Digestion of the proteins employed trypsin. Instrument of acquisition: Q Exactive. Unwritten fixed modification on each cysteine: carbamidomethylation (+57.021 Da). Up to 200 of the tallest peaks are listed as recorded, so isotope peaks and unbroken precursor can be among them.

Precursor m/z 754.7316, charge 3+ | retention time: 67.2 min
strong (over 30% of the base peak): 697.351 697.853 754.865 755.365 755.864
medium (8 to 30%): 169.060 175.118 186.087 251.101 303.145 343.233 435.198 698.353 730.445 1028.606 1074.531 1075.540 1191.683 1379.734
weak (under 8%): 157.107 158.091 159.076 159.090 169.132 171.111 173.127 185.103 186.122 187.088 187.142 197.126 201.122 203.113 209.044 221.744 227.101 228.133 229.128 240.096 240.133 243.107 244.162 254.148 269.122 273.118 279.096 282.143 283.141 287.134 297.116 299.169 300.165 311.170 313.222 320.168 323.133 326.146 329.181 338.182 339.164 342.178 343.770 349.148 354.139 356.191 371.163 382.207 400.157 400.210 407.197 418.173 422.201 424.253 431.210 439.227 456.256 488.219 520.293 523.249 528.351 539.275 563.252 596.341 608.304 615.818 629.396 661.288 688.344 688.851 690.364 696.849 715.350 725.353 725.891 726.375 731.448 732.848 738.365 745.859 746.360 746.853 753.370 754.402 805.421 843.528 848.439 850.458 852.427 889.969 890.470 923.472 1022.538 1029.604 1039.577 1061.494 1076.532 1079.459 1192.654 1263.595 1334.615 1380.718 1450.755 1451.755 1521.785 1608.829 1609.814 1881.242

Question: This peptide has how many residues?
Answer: 23 residues long.

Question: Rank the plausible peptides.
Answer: GQQGIGISAAGMYGQLTTGKPVK
Reliability: 0.99
Runners-up: none close

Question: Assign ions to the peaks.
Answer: [(158.09, "a2"), (169.06, "b2-NH3"), (186.09, "b2"), (187.09, "b2+i"), (228.13, "int(GIG)"), (287.13, "int(SAAG)"), (297.12, "b3-NH3"), (299.17, "int(QGI)"), (329.18, "int(GISA)"), (343.23, "y3"), (349.15, "int(YGQ)"), (354.14, "b4-NH3"), (356.19, "int(QGIG)"), (371.16, "b4"), (528.35, "y5"), (596.34, "y11(2+)"), (629.40, "y6"), (690.36, "y13(2+)"), (725.89, "y14(2+)"), (730.45, "y7"), (731.45, "y7+i"), (843.53, "y8"), (889.97, "y18(2+)"), (890.47, "y18(2+)+i"), (923.47, "b11-NH3"), (1028.61, "y10"), (1029.60, "y10+i"), (1191.68, "y11"), (1379.73, "y13"), (1450.76, "y14"), (1451.76, "y14+i"), (1521.79, "y15"), (1608.83, "y16")]
Probably mixed in: DYRPEMTWLAAR/2 at m/z 754.87, with y1 175.12, b2 279.10, b3 435.20, b5 661.29, y7 848.44, y9 1074.53, b8 1079.46, b11 1334.62